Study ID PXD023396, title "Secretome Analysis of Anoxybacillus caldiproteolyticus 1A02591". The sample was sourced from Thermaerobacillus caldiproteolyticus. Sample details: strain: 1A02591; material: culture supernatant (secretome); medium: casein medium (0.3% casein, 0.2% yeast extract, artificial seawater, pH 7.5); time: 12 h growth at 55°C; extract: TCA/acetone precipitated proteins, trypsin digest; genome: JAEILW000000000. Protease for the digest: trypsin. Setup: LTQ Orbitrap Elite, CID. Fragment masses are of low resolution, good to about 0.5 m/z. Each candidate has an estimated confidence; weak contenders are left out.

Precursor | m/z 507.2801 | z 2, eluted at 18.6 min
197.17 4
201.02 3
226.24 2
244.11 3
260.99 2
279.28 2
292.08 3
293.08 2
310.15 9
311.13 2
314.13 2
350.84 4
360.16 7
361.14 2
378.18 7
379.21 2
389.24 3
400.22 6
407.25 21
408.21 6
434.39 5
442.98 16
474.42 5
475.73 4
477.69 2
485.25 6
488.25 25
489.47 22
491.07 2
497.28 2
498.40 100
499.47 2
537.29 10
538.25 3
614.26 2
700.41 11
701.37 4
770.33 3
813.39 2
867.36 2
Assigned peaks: 244.11 = y2, 400.22 = y3, 537.29 = y4, 700.41 = y5, 350.84 = y5^2+, 407.25 = y6^2+, 442.98 = y7^2+, 201.02 = b2, 314.13 = b3, 614.26 = b5, 770.33 = b6, 498.40 = precursor-18^2+, 538.25 = y4 13C, 701.37 = y5 13C
Possible peptides:
1. EAIYHRPK, 0.99
Protein: Glycosidase (HNR31_001639, A0A7W0BYE4)
Species: Thermaerobacillus caldiproteolyticus
Neutral mass: 1012.546 Da